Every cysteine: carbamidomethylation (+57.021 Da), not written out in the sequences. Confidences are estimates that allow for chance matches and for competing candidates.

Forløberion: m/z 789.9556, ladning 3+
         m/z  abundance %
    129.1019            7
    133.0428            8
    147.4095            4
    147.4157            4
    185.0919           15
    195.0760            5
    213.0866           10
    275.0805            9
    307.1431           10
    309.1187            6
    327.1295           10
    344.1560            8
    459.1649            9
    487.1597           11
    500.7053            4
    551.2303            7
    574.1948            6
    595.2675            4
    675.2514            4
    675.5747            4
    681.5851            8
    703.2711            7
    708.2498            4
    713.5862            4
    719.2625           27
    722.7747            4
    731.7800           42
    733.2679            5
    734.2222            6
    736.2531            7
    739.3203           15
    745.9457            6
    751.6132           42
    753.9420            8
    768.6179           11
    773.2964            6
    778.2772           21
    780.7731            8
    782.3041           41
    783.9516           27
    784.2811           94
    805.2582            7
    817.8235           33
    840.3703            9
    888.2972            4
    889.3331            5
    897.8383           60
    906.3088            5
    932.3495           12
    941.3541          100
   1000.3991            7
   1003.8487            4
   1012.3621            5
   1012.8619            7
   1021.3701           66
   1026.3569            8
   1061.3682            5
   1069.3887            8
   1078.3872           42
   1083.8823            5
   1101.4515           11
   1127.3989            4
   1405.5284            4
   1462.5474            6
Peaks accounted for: 307.1431: y2 +CK | 595.2675: y4 +CK | 739.3203: y6 +GS | 840.3703: y7 +T | 1000.3991: y8 +C | 500.7053: y8^2 | 1101.4515: y9 +T | 551.2303: y9^2 | 1405.5284: y12 +GSC | 703.2711: y12^2 | 1462.5474: y13 +G | 731.7800: y13^2 | 782.3041: y14^2 +T | 817.8235: y15^2 +A | 897.8383: y16^2 +C | 941.3541: y17^2 +S | 1021.3701: y18^2 +C | 1078.3872: y19^2 +N | 719.2625: y19^3 | 751.6132: y20^3 +P | 213.0866: b2 +DP | 327.1295: b3 +N | 487.1597: b4 +C | 574.1948: b5 +S | 734.2222: b6 +C | 805.2582: b7 +A | 906.3088: b8 +T | 129.1019: y1-H2O | 722.7747: y13-H2O^2 | 773.2964: y14-H2O^2 | 889.3331: y16-NH3^2 | 932.3495: y17-H2O^2 | 1012.3621: y18-H2O^2 | 1012.8619: y18-NH3^2 | 1069.3887: y19-H2O^2 | 195.0760: b2-H2O | 309.1187: b3-H2O | 888.2972: b8-H2O | 185.0919: a2 | 459.1649: a4 | 783.9516: p-H2O^3 | 784.2811: p-NH3^3 | 275.0805: internal NC | 133.0428: immonium C(cam)
Sequence: DPNCSCATGGSCTCTGSCKCK [high]
Mods: only the fixed ones | Molecular formula: C85H142N30O37S6 | Calculated mass: 2366.8476 Da | Precursor error: -1.1 ppm | Precursor neutral mass: 2366.845 Da | Residues whose order the peaks leave open: G10-C12, G16-S17, C18-K19, C20-K21

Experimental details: Recorded for this sample: run type: standard. Tandem mass spectra were obtained by HCD. Source: synthetic peptides.